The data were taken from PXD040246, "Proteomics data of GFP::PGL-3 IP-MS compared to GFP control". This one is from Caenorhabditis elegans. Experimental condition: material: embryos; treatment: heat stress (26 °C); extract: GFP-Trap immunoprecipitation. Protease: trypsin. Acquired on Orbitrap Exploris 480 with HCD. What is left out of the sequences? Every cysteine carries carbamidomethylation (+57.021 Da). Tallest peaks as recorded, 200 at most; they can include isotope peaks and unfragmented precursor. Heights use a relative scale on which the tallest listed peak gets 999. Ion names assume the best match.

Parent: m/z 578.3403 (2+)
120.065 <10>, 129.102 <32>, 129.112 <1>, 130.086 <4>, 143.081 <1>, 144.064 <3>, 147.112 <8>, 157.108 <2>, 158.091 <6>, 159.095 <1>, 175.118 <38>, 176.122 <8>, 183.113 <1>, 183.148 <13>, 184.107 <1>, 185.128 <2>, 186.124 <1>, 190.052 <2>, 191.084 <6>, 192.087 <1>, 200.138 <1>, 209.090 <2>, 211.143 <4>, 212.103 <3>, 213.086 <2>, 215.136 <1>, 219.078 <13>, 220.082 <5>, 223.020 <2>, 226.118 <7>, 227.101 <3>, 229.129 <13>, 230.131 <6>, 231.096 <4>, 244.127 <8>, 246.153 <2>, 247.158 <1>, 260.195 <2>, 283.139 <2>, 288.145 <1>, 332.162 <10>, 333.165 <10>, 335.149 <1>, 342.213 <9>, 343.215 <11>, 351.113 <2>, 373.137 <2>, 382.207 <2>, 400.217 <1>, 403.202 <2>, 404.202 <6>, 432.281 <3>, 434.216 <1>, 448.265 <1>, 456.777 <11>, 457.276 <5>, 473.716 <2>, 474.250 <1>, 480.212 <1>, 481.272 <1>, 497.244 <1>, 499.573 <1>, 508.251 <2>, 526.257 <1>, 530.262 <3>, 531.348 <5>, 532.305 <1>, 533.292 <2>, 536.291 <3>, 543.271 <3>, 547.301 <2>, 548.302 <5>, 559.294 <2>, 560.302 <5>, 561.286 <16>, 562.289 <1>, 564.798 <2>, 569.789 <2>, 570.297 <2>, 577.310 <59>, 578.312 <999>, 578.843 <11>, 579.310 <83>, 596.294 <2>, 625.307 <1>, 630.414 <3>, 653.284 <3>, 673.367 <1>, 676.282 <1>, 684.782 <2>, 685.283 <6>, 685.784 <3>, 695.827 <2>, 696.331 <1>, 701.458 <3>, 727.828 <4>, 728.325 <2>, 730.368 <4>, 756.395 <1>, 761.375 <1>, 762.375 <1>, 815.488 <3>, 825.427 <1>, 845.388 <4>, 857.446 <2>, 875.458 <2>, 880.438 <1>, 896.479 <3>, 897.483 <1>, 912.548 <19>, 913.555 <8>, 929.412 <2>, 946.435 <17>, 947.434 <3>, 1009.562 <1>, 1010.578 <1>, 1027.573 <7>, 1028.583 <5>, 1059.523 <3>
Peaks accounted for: y1 147.112 | y2 260.195 | y4 432.281 | y5 531.348 | y6 630.414 | y7 701.458 | y8 815.488 | y9 912.548 | y9 2+ 456.777 | y10 1027.573 | b2 244.127 | b5 526.257 | b9 896.479 | b10 1009.562 | y1-H2O 129.102 | y1-NH3 130.086 | y9-NH3 2+ 448.265 | b2-H2O 226.118 | b2-NH3 227.101 | b5-H2O 508.251 | int PNA 283.139 | int PNAV 382.207 | int PNAVV 481.272 | y9 2+ isotope 457.276 | b9 isotope 897.483 | y9 isotope 913.555 | y10 isotope 1028.583
Match: KDPNAVVTALK
Probability correct: 0.99
Mods: none
Precursor mass error: +0.1 ppm
Matched intensity: 9%
Bonds covered: 9 of 10
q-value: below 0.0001
Organism: Caenorhabditis elegans
Observed mass: 1154.666 Da
Residues the ladder does not order: T8-A9